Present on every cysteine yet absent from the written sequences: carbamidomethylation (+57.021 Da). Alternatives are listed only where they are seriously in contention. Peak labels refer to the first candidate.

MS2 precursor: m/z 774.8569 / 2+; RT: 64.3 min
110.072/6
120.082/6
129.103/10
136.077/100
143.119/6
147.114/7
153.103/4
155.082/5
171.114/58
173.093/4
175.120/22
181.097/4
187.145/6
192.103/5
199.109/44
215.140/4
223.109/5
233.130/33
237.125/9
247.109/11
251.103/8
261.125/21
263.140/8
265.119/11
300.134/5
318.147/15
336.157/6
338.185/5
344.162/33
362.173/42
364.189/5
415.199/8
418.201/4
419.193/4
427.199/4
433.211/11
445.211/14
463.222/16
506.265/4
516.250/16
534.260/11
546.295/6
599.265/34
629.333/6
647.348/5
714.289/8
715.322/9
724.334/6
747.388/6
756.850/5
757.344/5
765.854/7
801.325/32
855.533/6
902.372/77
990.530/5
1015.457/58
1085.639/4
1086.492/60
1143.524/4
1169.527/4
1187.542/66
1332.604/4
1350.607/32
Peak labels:
* 175.120 = y1+ +R
* 338.185 = y2+ +Y
* 599.265 = y4+ +CT
* 714.289 = y5+ +D
* 801.325 = y6+ +S
* 902.372 = y7+ +T
* 1015.457 = y8+ +L
* 1086.492 = y9+ +A
* 1187.542 = y10+ +T
* 1350.607 = y11+ +Y
* 724.334 = y12++ +P
* 199.109 = b2+ +TP
* 362.173 = b3+ +Y
* 463.222 = b4+ +T
* 534.260 = b5+ +A
* 647.348 = b6+ +L
* 1169.527 = y10-H2O+
* 1332.604 = y11-H2O+
* 715.322 = y12-H2O++
* 181.097 = b2-H2O+
* 344.162 = b3-H2O+
* 445.211 = b4-H2O+
* 516.250 = b5-H2O+
* 629.333 = b6-H2O+
* 171.114 = a2+
* 506.265 = a5+
* 765.854 = p-H2O++
* 155.082 = TA-H2O internal
* 173.093 = TA internal
* 187.145 = LT-CO internal
* 215.140 = LT internal
* 233.130 = PY-CO internal
* 237.125 = YT-CO internal
* 247.109 = YT-H2O internal
* 261.125 = PY internal
* 265.119 = YT internal
* 318.147 = YTA-H2O internal
* 336.157 = YTA internal
* 433.211 = PYTA internal
* 546.295 = PYTAL internal
* 136.077 = Y immonium
Proposed sequence: TPYTALTSDCTYR
How sure: 99%
Chemical formula: C66H101N17O24S; Theoretical neutral mass: 1547.6926 Da; Mass error: +4.3 ppm; Matched intensity: 88%; Backbone bonds with an ion: 11 of 12; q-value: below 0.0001; Taxon: Candida albicans; Precursor neutral mass: 1547.699 Da; Order not fixed by the main ion series: C10-T11

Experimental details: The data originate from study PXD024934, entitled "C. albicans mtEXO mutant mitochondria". Taxonomy: Candida albicans. Recorded for this sample: material: isolated mitochondria; extract: FASP trypsin digest. Proteins were digested with trypsin. Measured on LTQ Orbitrap Elite (HCD).